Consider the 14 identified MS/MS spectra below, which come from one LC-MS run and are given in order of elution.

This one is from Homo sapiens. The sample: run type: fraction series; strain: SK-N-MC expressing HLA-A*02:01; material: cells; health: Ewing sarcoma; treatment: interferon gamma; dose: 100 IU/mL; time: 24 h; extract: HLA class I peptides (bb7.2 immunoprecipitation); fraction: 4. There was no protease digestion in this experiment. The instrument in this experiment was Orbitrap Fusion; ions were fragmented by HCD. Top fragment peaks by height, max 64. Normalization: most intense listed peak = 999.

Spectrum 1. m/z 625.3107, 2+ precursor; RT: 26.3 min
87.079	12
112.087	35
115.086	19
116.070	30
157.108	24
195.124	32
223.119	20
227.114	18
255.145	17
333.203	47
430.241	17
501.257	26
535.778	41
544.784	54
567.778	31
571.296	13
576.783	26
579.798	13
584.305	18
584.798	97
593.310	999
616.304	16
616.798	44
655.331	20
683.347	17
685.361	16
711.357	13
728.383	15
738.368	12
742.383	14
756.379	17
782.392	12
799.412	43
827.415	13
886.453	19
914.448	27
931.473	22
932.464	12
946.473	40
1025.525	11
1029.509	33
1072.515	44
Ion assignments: 116.07: y1; 430.24: y4; 685.36: y7; 742.38: y8; 799.41: y9; 946.47: y10; 567.78: b11^2; 255.15: y2-17; 1029.51: y11-64; 501.26: b5-64; 655.33: b7-64; 756.38: b8-64; 827.42: b9-64; 914.45: b10-64; 593.31: parent-64^2; 616.30: parent-18^2; 616.80: parent-17^2; 112.09: imm R-17
Possible identities:
  RM[Oxidation]FGGPGTASRP | 90%
Calculated mass: 1248.6033 Da; Precursor mass error: +2.8 ppm; Neutral mass: 1248.607 Da

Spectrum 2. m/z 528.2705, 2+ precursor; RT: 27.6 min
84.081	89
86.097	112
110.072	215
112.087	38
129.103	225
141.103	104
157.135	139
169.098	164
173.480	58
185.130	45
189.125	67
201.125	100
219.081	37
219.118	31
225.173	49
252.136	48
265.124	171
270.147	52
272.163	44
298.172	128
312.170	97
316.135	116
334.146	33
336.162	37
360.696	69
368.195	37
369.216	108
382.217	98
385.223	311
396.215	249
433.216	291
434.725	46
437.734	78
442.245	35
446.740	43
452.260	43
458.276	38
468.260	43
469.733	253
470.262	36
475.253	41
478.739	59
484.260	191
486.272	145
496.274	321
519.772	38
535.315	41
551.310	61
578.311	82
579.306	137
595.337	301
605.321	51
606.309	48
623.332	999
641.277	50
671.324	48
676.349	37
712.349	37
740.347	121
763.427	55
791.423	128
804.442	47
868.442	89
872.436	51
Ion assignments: 265.12: y2; 336.16: y3; 433.22: y4; 671.32: y6; 385.22: b3; 486.27: b4; 623.33: b5; 312.17: b5^2; 360.70: b6^2; 791.42: b7; 396.22: b7^2; 469.73: b8^2; 201.13: y2-64; 272.16: y3-64; 369.22: y4-64; 368.20: b3-17; 468.26: b4-18; 605.32: b5-18; 606.31: b5-17; 458.28: a4; 595.34: a5; 763.43: a7; 496.27: parent-64^2; 141.10: int. PA-28; 169.10: int. PA; 219.08: int. AM[Oxidation]; 316.14: int. PAM[Oxidation]; 86.10: imm L/I; 110.07: imm H; 112.09: imm R-17
Possible identities:
  RLDTHPAM[Oxidation]V | 99%
Calculated mass: 1054.5230 Da; Precursor mass error: +3.3 ppm; Neutral mass: 1054.526 Da
Probable co-eluting peptide: ALM[Oxidation]DHGVKVA/2 at m/z 528.78, with 185.13: b2; 189.13: y2; 641.28: b6; 740.35: b7; 868.44: b8; 872.44: y8

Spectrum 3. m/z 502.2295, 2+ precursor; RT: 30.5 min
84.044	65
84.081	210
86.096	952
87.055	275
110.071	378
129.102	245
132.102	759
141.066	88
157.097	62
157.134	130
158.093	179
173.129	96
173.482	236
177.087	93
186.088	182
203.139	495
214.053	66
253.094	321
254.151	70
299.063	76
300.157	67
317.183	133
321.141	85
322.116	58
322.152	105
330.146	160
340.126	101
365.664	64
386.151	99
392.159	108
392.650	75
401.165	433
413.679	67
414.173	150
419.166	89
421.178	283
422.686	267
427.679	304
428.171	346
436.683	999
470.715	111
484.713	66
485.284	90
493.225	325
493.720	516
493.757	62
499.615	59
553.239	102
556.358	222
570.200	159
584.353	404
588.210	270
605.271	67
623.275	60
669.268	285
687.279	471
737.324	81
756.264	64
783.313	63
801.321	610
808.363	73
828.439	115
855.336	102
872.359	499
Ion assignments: 132.10: y1; 203.14: y2; 317.18: y3; 386.15: b3; 588.21: b5; 687.28: b6; 801.32: b7; 401.17: b7^2; 872.36: b8; 436.68: b8^2; 300.16: y3-17; 322.15: b3-64; 570.20: b5-18; 669.27: b6-18; 737.32: b7-64; 783.31: b7-18; 392.16: b7-18^2; 392.65: b7-17^2; 808.36: b8-64; 855.34: b8-17; 427.68: b8-18^2; 428.17: b8-17^2; 493.23: parent-18^2; 493.72: parent-17^2; 158.09: int. NA-28; 186.09: int. NA; 253.09: int. HD; 322.12: int. HDS-18; 340.13: int. HDS; 86.10: imm L/I; 87.06: imm N; 110.07: imm H
Possible identities:
  TM[Oxidation]HDSVNAL | 99%
Calculated mass: 1002.4440 Da; Precursor mass error: +0.4 ppm; Neutral mass: 1002.444 Da

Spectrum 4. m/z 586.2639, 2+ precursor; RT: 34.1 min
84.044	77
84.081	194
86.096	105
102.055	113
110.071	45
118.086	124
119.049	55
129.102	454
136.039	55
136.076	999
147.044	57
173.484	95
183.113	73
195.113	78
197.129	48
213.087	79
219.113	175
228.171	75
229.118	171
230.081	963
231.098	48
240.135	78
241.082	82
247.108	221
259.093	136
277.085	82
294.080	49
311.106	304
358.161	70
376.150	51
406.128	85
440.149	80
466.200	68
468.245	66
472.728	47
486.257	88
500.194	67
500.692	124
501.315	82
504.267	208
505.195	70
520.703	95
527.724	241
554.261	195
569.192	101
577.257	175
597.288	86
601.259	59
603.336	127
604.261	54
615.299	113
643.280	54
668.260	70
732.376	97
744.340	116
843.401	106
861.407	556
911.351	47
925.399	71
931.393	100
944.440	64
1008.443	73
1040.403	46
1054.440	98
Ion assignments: 118.09: y1; 504.27: y4; 603.34: y5; 732.38: y6; 311.11: b2; 440.15: b3; 569.19: b4; 668.26: b5; 925.40: b7; 1054.44: b8; 527.72: b8^2; 229.12: y2-18; 358.16: y3-18; 486.26: y4-18; 247.11: b2-64; 376.15: b3-64; 505.20: b4-64; 604.26: b5-64; 554.26: parent-64^2; 577.26: parent-18^2; 228.17: int. VK; 231.10: int. EE-28; 241.08: int. EE-18; 259.09: int. EE; 277.09: int. M[Oxidation]E; 406.13: int. M[Oxidation]EE; 84.04: imm E-18; 84.08: imm K-17; 102.06: imm E; 136.08: imm Y
Possible identities:
  YM[Oxidation]EEVKEEV | 99%
Calculated mass: 1170.5115 Da; Precursor mass error: +1.5 ppm; Neutral mass: 1170.513 Da

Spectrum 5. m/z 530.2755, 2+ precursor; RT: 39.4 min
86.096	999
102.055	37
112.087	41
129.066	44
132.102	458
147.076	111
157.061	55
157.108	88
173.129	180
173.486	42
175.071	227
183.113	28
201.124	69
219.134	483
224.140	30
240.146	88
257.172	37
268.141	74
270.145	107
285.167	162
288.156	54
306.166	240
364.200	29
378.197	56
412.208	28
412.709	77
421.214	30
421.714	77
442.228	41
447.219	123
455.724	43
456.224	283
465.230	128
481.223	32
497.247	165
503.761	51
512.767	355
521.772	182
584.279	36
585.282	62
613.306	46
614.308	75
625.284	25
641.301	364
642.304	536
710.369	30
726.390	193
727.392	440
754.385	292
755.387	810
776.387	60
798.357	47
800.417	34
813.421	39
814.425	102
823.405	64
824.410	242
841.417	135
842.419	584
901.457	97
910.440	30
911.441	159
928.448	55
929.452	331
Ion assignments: 132.10: y1; 219.13: y2; 306.17: y3; 285.17: b2; 497.25: b4; 584.28: b5; 641.30: b6; 754.39: b7; 841.42: b8; 421.21: b8^2; 928.45: b9; 201.12: y2-18; 288.16: y3-18; 268.14: b2-17; 823.41: b8-18; 412.21: b8-18^2; 910.44: b9-18; 455.72: b9-18^2; 257.17: a2; 613.31: a6; 726.39: a7; 813.42: a8; 86.10: imm L/I; 112.09: imm R-17
Possible identities:
  RQPDSGISSI | 99%
Calculated mass: 1058.5356 Da; Precursor mass error: +0.8 ppm; Neutral mass: 1058.536 Da

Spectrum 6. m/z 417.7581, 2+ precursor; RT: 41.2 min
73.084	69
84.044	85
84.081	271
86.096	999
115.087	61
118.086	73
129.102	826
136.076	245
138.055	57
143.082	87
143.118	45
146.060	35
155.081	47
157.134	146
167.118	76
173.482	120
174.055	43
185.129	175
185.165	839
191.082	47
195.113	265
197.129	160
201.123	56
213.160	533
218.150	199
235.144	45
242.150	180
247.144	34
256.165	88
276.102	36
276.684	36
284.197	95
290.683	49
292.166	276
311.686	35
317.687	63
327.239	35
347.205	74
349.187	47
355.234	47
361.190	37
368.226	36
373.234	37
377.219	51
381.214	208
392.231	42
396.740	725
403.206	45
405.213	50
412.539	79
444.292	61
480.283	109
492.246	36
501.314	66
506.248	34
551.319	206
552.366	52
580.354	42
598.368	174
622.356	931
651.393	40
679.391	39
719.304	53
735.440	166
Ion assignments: 218.15: y2; 381.21: y3; 480.28: y4; 551.32: y5; 622.36: y6; 735.44: y7; 368.23: y7^2; 213.16: b2; 284.20: b3; 355.23: b4; 373.23: b7^2; 201.12: y2-17; 185.17: a2; 327.24: a4; 115.09: int. AA-28; 143.08: int. AA; 157.13: int. LA-28; 185.13: int. LA; 242.15: int. AAV; 256.17: int. LAA; 292.17: int. YK; 405.21: int. AAVY; 84.08: imm K-17; 86.10: imm L/I; 136.08: imm Y
Possible identities:
  VLAAVYKA | 99%
Calculated mass: 833.5011 Da; Precursor mass error: +0.7 ppm; Neutral mass: 833.502 Da

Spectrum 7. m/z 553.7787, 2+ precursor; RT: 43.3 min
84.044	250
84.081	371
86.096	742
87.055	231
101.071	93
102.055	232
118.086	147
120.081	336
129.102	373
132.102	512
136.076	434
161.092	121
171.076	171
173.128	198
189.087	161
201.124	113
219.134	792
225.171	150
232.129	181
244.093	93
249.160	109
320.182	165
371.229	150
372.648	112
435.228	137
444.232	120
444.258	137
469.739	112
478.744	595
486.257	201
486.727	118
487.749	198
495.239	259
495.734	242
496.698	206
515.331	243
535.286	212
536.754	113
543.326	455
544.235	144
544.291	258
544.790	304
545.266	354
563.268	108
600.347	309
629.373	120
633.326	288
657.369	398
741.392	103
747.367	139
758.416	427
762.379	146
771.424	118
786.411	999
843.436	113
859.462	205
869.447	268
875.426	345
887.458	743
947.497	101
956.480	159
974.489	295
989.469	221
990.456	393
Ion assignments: 118.09: y1; 232.13: y2; 371.23: b3; 486.26: b4; 633.33: b5; 747.37: b6; 875.43: b7; 989.47: b8; 495.24: b8^2; 486.73: b8-17^2; 545.27: parent-17^2; 84.04: imm E-18; 84.08: imm K-17; 86.10: imm L/I; 87.06: imm N; 101.07: imm Q; 102.06: imm E; 120.08: imm F
Possible identities:
  KIEDFNQNV | 99%
Calculated mass: 1105.5404 Da; Precursor mass error: +2.2 ppm; Neutral mass: 1105.543 Da
Probable co-eluting peptide: RLSSVGGETSL/2 at m/z 553.30, with 132.10: y1; 219.13: y2; 320.18: y3; 444.26: b4; 543.33: b5; 563.27: y6; 600.35: b6; 657.37: b7; 786.41: b8; 887.46: b9; 974.49: b10

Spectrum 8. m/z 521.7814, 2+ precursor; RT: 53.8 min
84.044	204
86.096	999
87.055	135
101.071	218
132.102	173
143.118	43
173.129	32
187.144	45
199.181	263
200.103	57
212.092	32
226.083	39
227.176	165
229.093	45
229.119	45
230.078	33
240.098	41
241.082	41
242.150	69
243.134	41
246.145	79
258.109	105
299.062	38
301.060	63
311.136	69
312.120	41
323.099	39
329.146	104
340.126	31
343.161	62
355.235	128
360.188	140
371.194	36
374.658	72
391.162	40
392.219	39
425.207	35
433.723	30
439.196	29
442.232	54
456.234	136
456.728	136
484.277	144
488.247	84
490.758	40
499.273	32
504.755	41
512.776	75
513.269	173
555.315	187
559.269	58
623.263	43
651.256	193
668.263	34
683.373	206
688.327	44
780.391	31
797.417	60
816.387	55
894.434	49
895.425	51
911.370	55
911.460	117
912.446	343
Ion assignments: 132.10: y1; 246.15: y2; 360.19: y3; 488.25: y4; 688.33: y6; 816.39: y7; 227.18: b2; 355.24: b3; 484.28: b4; 555.32: b5; 683.37: b6; 797.42: b7; 911.46: b8; 229.12: y2-17; 343.16: y3-17; 912.45: y8-17; 780.39: b7-17; 894.43: b8-17; 199.18: a2; 512.78: parent-18^2; 513.27: parent-17^2; 200.10: int. AQ; 229.09: int. NN; 240.10: int. QE-18; 242.15: int. LQ; 258.11: int. QE; 311.14: int. QEA-18; 329.15: int. QEA; 371.19: int. LQE; 442.23: int. LQEA; 84.04: imm E-18; 86.10: imm L/I; 87.06: imm N; 101.07: imm Q
Possible identities:
  LLQEAQNNL | 99%
Calculated mass: 1041.5455 Da; Precursor mass error: +2.7 ppm; Neutral mass: 1041.548 Da

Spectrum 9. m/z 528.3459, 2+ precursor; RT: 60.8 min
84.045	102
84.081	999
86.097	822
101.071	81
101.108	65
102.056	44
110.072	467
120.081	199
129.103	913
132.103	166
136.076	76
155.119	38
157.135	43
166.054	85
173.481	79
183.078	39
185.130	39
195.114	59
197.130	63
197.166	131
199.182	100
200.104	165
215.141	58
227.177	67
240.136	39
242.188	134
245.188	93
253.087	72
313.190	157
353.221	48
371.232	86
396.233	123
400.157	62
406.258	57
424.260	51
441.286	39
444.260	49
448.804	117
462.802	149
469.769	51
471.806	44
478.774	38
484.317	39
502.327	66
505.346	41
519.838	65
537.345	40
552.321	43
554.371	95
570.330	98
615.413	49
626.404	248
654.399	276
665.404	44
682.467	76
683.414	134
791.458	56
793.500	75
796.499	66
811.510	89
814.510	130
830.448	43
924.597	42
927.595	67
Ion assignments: 132.10: y1; 245.19: y2; 502.33: y4; 615.41: y5; 814.51: y7; 927.60: y8; 242.19: b2; 441.29: b4; 554.37: b5; 682.47: b6; 811.51: b7; 406.26: b7^2; 924.60: b8; 462.80: b8^2; 227.18: y2-18; 484.32: y4-18; 796.50: y7-18; 424.26: b4-17; 537.35: b5-17; 793.50: b7-18; 101.11: a1; 519.84: parent-17^2; 313.19: int. LAQ; 353.22: int. LKE-18; 371.23: int. LKE; 84.05: imm E-18; 84.08: imm K-17; 86.10: imm L/I; 101.07: imm Q; 102.06: imm E
Possible identities:
  KLAQLKELI | 99%
Calculated mass: 1054.6750 Da; Precursor mass error: +2.1 ppm; Neutral mass: 1054.677 Da

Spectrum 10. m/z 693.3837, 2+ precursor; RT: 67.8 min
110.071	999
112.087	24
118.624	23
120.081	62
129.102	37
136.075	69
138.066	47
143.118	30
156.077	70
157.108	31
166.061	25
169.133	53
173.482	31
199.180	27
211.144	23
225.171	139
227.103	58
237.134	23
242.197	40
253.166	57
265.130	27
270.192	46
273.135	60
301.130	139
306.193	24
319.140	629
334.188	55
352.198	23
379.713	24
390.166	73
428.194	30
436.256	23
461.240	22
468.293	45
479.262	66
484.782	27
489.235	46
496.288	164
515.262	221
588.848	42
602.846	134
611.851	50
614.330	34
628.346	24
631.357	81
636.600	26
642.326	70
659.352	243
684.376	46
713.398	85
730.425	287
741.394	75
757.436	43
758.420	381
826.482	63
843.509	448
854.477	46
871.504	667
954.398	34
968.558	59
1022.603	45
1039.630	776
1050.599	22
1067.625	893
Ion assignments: 319.14: y2; 515.26: y4; 628.35: y5; 270.19: b2; 496.29: b4; 659.35: b5; 758.42: b6; 379.71: b6^2; 871.50: b7; 436.26: b7^2; 968.56: b8; 484.78: b8^2; 1067.63: b9; 602.85: b10^2; 301.13: y2-18; 253.17: b2-17; 479.26: b4-17; 642.33: b5-17; 741.39: b6-17; 854.48: b7-17; 1050.60: b9-17; 242.20: a2; 468.29: a4; 631.36: a5; 730.43: a6; 843.51: a7; 1039.63: a9; 684.38: parent-18^2; 211.14: int. LP; 227.10: int. PE; 237.13: int. VH; 334.19: int. PVH; 390.17: int. PEY; 489.24: int. PEYV; 110.07: imm H; 112.09: imm R-17; 136.08: imm Y
Possible identities:
  RLPEYVIPVHY | 99%
Calculated mass: 1384.7503 Da; Precursor mass error: +1.8 ppm; Neutral mass: 1384.753 Da

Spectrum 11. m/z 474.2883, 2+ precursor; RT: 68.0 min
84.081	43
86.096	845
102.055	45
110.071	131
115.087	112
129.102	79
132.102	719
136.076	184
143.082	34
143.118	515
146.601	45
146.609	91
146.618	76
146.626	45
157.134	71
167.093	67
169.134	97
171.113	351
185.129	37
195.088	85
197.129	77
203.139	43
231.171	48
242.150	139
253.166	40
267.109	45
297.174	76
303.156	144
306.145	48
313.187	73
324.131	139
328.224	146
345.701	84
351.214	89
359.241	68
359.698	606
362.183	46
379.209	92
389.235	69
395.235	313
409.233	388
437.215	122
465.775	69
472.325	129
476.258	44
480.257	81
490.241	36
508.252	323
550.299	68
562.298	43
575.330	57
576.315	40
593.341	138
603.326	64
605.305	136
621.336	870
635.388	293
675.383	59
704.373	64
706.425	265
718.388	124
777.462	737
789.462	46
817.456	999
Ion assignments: 132.10: y1; 203.14: y2; 359.24: y3; 472.33: y4; 635.39: y5; 706.43: y6; 777.46: y7; 389.24: y7^2; 171.11: b2; 242.15: b3; 313.19: b4; 143.12: a2; 465.78: parent-17^2; 115.09: int. AA-28; 143.08: int. AA; 306.15: int. AAY; 86.10: imm L/I; 136.08: imm Y
Possible identities:
  AVAAYLRAL | 99%
Calculated mass: 946.5600 Da; Precursor mass error: +2.2 ppm; Neutral mass: 946.562 Da
Probable co-eluting peptide: ALGHELPVL/2 at m/z 474.78, with 185.13: b2; 231.17: y2; 328.22: y3; 379.21: b4; 508.25: b5; 621.34: b6; 718.39: b7; 817.46: b8

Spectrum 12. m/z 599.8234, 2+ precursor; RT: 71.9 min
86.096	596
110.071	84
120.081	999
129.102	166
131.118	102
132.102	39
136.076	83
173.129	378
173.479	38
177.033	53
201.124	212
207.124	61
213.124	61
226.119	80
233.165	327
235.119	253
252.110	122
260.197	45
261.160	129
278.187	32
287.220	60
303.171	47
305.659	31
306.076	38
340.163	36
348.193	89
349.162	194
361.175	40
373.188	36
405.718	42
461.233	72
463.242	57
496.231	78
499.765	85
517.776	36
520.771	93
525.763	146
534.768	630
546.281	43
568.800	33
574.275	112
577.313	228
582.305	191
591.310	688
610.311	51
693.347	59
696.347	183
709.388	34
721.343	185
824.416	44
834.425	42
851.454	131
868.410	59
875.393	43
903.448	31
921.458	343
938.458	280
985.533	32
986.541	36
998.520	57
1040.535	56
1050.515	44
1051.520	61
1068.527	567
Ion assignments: 131.12: y1; 278.19: y2; 851.45: y7; 998.52: y8; 499.77: y8^2; 201.12: b2; 348.19: b3; 582.31: b5; 696.35: b6; 921.46: b8; 461.23: b8^2; 1068.53: b9; 534.77: b9^2; 834.43: y7-17; 340.16: b6-17^2; 903.45: b8-18; 1050.52: b9-18; 525.76: b9-18^2; 173.13: a2; 1040.54: a9; 591.31: parent-17^2; 207.12: int. PH-28; 226.12: int. PQ; 233.17: int. LF-28; 235.12: int. PH; 252.11: int. HN; 261.16: int. LF; 349.16: int. PHN; 373.19: int. PQF; 496.23: int. FPHN; 574.28: int. PHNPQ; 721.34: int. PHNPQF; 86.10: imm L/I; 110.07: imm H; 120.08: imm F
Possible identities:
  SLFPHNPQFI-[Amidated] | 99%
Calculated mass: 1197.6295 Da; Precursor mass error: +2.3 ppm; Neutral mass: 1197.632 Da

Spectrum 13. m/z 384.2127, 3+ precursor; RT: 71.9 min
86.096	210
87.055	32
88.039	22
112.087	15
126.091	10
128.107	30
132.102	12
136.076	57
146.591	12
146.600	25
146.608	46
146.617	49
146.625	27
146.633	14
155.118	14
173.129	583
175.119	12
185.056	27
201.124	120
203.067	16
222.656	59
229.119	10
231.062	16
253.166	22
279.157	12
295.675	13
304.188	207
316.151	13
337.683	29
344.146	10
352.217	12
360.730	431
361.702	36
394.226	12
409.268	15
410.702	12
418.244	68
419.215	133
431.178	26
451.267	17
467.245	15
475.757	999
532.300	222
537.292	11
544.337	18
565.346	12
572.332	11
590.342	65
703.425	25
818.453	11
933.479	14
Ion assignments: 132.10: y1; 451.27: y3; 304.19: y4^2; 360.73: y5^2; 418.24: y6^2; 475.76: y7^2; 532.30: y8^2; 201.12: b2; 316.15: b3; 431.18: b4; 590.34: y4-17; 295.68: y4-17^2; 703.43: y5-17; 352.22: y5-17^2; 818.45: y6-17; 933.48: y7-17; 467.25: y7-17^2; 173.13: a2; 203.07: int. DD-28; 229.12: int. LD; 231.06: int. DD; 344.15: int. LDD; 86.10: imm L/I; 88.04: imm D; 112.09: imm R-17; 136.08: imm Y
Possible identities:
  SLDDIRRYL | 99%
Calculated mass: 1149.6142 Da; Precursor mass error: +1.8 ppm; Neutral mass: 1149.616 Da

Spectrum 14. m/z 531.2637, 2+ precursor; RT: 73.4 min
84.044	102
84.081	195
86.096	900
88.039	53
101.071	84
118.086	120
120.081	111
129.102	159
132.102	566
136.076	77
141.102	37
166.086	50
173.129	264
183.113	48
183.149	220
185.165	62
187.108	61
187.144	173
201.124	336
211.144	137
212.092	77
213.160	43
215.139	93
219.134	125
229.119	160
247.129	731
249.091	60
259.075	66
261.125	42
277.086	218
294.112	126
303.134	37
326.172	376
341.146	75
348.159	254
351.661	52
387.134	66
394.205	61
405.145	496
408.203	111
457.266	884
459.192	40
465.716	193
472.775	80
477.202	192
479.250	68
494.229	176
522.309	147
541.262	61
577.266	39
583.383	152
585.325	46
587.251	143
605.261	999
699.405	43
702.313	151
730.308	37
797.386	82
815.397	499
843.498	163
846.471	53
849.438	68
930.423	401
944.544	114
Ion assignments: 132.10: y1; 247.13: y2; 457.27: y4; 585.33: y5; 201.12: b2; 348.16: b3; 477.20: b4; 605.26: b5; 702.31: b6; 815.40: b7; 930.42: b8; 229.12: y2-18; 183.11: b2-18; 459.19: b4-18; 541.26: b5-64; 587.25: b5-18; 797.39: b7-18; 173.13: a2; 577.27: a5; 183.15: int. PL-28; 211.14: int. PL; 249.09: int. M[Oxidation]E-28; 259.08: int. M[Oxidation]E-18; 261.13: int. IM[Oxidation]; 277.09: int. M[Oxidation]E; 326.17: int. PLD; 387.13: int. M[Oxidation]EQ-18; 405.15: int. M[Oxidation]EQ; 84.04: imm E-18; 86.10: imm L/I; 88.04: imm D; 101.07: imm Q
Possible identities:
  SIM[Oxidation]EQPLDL | 99%
Calculated mass: 1060.5111 Da; Precursor mass error: +1.7 ppm; Neutral mass: 1060.513 Da
Probable co-eluting peptide: KLVELPYTV/2 at m/z 531.32, with 118.09: y1; 219.13: y2; 479.25: y4; 583.38: b5; 843.50: b7; 944.54: b8